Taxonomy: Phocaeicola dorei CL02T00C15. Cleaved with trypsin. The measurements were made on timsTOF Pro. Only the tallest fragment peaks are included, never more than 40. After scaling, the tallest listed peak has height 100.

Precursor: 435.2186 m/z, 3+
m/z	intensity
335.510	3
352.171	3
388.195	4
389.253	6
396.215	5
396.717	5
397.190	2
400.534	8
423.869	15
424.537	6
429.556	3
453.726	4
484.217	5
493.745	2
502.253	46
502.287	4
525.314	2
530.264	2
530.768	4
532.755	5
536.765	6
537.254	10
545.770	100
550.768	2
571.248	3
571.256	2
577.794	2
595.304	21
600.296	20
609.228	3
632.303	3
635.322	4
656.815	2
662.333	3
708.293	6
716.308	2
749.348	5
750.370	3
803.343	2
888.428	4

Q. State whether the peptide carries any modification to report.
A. None.

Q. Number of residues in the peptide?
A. The peptide is 11 residues long.

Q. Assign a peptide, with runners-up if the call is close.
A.
1) NVSPDRDMTIR, 99%

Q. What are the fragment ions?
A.
389.25: y3
635.32: y5
396.22: y6^2
453.73: y7^2
502.25: y8^2
545.77: y9^2
595.30: y10^2
502.29: y4-18
888.43: y7-18
493.75: y8-17^2
536.77: y9-18^2
537.25: y9-17^2
484.22: int(PDRD)
716.31: int(PDRDMT)

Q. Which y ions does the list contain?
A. y3, y5, y6, y7, y8, y9 and y10.

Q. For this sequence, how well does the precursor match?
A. The calculated m/z equals 435.2190; accordingly, the error equals -0.8 ppm.

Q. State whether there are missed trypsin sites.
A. missed=1; after R6.

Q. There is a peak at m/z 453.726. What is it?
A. m/z 453.726 is assigned as y7^2, that is, the last 7 residues (DRDMTIR), charge 2+.